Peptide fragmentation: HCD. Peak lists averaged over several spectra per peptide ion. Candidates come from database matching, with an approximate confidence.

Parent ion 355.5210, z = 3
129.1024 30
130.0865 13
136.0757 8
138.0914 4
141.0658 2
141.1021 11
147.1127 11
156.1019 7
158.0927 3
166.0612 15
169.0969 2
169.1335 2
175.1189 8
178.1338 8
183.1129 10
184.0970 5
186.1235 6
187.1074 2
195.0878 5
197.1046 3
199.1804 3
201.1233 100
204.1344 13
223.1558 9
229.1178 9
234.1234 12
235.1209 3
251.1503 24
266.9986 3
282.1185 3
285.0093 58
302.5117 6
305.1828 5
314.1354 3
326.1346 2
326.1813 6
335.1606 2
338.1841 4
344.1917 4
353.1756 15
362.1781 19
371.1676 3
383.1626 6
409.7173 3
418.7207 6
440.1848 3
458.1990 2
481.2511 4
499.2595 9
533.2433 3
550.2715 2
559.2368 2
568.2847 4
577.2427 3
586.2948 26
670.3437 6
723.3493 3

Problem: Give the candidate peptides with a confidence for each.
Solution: DLLHSHGTGK
Assignment confidence: 0.99
Alternative assignments: none

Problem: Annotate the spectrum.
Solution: a(2) 201.1233, y(1)-H2O 129.1024, y(6) 586.2948, int. LH 251.1503, y(7)^2 362.1781, y(7)-H2O^2 353.1756, y(2) 204.1344, y(1)-NH3 130.0865, y(1) 147.1127, y(5) 499.2595, int. LH-CO 223.1558, b(2) 229.1178, y(2)-H2O 186.1235, y(8)^2 418.7207, int. SHGT 383.1626, y(3) 305.1828, int. HG 195.0878, y(6)-H2O 568.2847, int. LHS 338.1841, y(5)-H2O 481.2511, y(4)-H2O 344.1917, int. SHG 282.1185, y(8)-H2O^2 409.7173, y(7) 723.3493, y(2)-NH3 187.1074

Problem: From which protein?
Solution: UPF0283 membrane protein YcjF (ycjF, P0A8R7), residues 141 to 150.

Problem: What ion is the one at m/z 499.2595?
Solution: The peak at m/z 499.2595 comes from y(5), that is, the last 5 residues (HGTGK), charge 1+.

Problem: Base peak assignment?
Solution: Peak m/z 201.1233 -> a(2): the first 2 residues (DL), charge 1+, minus CO.

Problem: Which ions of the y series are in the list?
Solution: y1, y2, y3, y5, y6, y7 and y8.